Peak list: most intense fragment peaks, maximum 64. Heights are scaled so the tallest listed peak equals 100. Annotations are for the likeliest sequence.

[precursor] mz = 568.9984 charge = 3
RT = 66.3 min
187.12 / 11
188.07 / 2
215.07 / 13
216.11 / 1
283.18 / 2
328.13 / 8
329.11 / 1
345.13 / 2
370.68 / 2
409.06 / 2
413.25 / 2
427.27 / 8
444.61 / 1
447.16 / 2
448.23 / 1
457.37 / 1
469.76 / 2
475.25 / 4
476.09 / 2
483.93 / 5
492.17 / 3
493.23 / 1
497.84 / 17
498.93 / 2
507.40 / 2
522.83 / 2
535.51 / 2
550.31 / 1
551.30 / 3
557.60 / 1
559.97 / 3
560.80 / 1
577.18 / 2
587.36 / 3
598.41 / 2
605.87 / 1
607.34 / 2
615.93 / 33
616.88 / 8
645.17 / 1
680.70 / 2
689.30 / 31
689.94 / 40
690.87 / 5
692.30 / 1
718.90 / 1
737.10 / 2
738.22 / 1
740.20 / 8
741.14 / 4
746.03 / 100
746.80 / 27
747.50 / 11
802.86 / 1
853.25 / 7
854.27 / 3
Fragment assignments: y_4 492.17, y_10++ 587.36, y_11++ 615.93, y_12++ 689.30, y_13++ 746.03, y_13+++ 497.84, b_2 215.07, b_9++ 507.40, a_2 187.12, y_4 iso1 493.23
Proposed peptide: TLLFGERPVTVFGIR
Assignment confidence: very strong, 99%
PTMs: none
Elemental formula: C80H129N21O20
Intensity explained: 53%
Bonds covered: 6 of 14
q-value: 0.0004
Measured neutral mass: 1703.973 Da
Order taken from the database: T1-L2, E6-V9, T10-V11, F12-R15

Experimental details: The proteins had been digested by trypsin. Fragmentation technique: CID. Low-resolution MS/MS; allow 0.5 m/z on fragment masses.